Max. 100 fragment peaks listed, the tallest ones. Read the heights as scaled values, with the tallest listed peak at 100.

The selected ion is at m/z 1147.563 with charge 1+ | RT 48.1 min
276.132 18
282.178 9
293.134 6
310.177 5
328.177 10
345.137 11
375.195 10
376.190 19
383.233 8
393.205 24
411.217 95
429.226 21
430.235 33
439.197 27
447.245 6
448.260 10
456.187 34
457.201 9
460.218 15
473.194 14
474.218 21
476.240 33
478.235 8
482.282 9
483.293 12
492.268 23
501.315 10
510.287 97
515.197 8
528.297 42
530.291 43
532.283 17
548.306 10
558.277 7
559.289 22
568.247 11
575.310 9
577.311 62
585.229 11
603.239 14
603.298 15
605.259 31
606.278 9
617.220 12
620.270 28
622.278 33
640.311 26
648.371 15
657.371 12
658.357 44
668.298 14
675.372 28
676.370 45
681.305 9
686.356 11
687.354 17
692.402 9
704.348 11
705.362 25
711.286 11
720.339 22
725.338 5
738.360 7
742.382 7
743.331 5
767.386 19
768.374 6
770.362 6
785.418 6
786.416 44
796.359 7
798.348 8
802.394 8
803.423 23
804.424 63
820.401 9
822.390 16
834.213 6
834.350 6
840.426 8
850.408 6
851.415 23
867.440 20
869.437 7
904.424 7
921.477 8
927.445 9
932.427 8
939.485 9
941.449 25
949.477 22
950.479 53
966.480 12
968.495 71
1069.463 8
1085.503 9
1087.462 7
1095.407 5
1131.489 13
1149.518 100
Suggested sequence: EVVTVFQYY (99%)
Calculated monoisotopic mass: 1146.5597 Da; Measured neutral mass: 1146.556 Da
Labelled peaks:
510.287: b5-H2O
411.217: b4-H2O
786.416: b7-NH3
528.297: b5
476.240: int. TVFQ
675.372: b6
620.270: y4
439.197: int. FQY
803.423: b7
949.477: b8-NH3
429.226: b4
603.239: y4-NH3
473.194: y3
966.480: b8
657.371: b6-H2O
345.137: y2
375.195: int. VFQ
328.177: b3
820.401: y6
802.394: y6-H2O
785.418: b7-H2O

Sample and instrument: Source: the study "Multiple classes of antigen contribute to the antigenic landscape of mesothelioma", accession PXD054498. The sample derives from Homo sapiens. Experimental condition: material: pleural effusion cells; clinical group: epithelioid malignant pleural mesothelioma; extract: HLA class I peptides (W6/32 immunoprecipitation). Keep in mind that nobody digested this sample with a protease before measuring it. Which instrument? Bruker Daltonics timsTOF series.